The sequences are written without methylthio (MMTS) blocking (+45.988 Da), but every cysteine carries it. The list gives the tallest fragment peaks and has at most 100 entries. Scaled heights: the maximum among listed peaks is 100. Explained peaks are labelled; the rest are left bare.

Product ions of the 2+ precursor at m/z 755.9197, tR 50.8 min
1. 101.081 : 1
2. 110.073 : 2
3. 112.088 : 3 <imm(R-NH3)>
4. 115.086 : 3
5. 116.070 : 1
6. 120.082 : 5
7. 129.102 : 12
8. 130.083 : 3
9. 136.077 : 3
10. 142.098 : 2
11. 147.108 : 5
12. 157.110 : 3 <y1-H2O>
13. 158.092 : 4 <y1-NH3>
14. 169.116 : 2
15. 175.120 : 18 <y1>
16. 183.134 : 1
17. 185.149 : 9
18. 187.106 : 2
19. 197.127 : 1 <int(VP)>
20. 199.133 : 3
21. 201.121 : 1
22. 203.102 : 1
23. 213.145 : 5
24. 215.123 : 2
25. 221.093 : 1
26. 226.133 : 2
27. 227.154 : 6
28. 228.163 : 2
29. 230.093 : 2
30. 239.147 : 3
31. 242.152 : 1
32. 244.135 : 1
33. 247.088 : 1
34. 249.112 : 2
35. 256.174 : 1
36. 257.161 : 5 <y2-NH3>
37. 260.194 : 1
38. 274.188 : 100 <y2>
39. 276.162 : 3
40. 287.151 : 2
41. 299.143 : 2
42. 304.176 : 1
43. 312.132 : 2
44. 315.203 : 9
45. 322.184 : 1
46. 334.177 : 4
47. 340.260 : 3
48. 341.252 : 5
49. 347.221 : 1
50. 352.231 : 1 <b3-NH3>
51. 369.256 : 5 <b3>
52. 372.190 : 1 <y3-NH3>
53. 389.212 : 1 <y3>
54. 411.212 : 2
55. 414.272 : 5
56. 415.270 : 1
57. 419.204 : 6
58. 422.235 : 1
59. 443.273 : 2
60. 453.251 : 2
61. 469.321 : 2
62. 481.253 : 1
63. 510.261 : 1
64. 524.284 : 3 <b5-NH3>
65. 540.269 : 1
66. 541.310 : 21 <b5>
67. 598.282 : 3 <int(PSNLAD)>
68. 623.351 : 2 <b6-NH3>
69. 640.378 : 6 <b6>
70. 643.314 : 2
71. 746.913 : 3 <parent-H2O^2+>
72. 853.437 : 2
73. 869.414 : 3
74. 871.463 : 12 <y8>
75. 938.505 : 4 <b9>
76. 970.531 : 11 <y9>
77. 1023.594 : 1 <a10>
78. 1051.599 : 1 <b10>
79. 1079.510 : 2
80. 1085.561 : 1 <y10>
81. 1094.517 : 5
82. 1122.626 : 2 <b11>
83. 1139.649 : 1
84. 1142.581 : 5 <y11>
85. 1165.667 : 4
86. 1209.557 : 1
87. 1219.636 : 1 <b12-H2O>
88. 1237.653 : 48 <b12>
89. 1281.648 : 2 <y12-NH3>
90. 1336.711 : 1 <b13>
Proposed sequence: IVRGDVPSNLADVR (confidence 99%)
Formula: C64H111N21O21
Error: -1.0 ppm
Backbone bonds with an ion: 9 of 13
Neutral mass: 1509.825 Da

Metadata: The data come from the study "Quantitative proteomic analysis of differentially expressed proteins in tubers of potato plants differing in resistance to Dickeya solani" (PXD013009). Sampled organism(s): Solanum tuberosum. The proteins were cleaved with trypsin. The instrument in this experiment was Q Exactive.